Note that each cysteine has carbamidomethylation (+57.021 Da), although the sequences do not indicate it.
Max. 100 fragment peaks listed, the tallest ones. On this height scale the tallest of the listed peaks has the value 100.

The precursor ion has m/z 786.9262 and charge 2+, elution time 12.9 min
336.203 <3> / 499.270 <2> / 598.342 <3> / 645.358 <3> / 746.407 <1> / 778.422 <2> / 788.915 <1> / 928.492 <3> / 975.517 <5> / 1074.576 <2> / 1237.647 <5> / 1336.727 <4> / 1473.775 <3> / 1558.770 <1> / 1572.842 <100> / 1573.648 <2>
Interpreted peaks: 1572.84 -> precursor; 1237.65 -> y12; 975.52 -> y10; 1336.73 -> y13; 1473.78 -> y14; 598.34 -> b5; 928.49 -> b8; 336.20 -> b3; 645.36 -> y7; 499.27 -> b4; 1074.58 -> y11; 778.42 -> precursor-17^2; 746.41 -> y8
Leading candidate: VHVYVTQTPAGSSVK (0.99)
Precursor mass error: +4.5 ppm | Matched intensity: 97% | Backbone bonds with an ion: 7 of 14 | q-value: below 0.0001 | Neutral mass: 1571.838 Da | Residues the ladder does not order: T6-Q7, P9-K15

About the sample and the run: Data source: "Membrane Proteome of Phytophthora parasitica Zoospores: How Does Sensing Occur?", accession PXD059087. Sampled organism(s): Phytophthora nicotianae. Conditions of this sample: material: zoospore flagella membrane fraction; time: zoospore stage; medium: V8 liquid medium, then 2% water agar for 7 days, zoospores released in water; extract: membrane-enriched (Mem-PER), SDS-PAGE gel band in-gel tryptic digest. For digestion, trypsin was used. For these measurements the instrument was timsTOF Pro.